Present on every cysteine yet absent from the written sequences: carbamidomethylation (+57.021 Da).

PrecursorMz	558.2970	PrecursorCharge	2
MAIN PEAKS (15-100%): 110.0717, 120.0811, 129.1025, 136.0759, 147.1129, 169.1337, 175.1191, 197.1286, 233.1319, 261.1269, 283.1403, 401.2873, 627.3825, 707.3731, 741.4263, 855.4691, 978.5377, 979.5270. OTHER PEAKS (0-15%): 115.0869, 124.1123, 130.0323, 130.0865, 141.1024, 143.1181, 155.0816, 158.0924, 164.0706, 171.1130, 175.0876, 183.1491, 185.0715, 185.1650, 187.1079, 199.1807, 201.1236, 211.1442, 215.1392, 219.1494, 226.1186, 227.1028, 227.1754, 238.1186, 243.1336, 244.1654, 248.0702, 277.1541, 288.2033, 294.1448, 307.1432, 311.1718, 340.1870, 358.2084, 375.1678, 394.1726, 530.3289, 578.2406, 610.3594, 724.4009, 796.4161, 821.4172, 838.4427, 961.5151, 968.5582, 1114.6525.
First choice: M(+15.99)LNNPELLR (secure)
Elemental formula: C47H82N14O15S
Precursor mass error: -0.9 ppm
Share of listed intensity explained: 50%
Bonds covered: 8 of 8
Order taken from the database: none
Fragment annotation:
175.1191	y1
288.2033	y2
401.2873	y3
530.3289	y4
627.3825	y5
741.4263	y6
855.4691	y7
968.5582	y8
261.1269	b2
375.1678	b3
158.0924	y1-NH3
610.3594	y5-NH3
724.4009	y6-NH3
838.4427	y7-NH3
197.1286	b2-CH4SO
311.1718	b3-CH4SO
233.1319	a2
199.1807	LL-CO internal
215.1392	EL-CO internal
227.1028	PE internal
227.1754	LL internal
243.1336	EL internal
340.1870	PEL internal

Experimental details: Organisms in this study: Spodoptera frugiperda and Trichoplusia ni. Sample conditions: strain: Sf21; material: cells; extract: tryptic peptides, high pH reversed-phase prefractionated; method: MaxQuant Andromeda peak list, HCD FTMS. enzyme=trypsin. Fragment peaks have been charge-reduced to 1+ wherever their charge could be determined.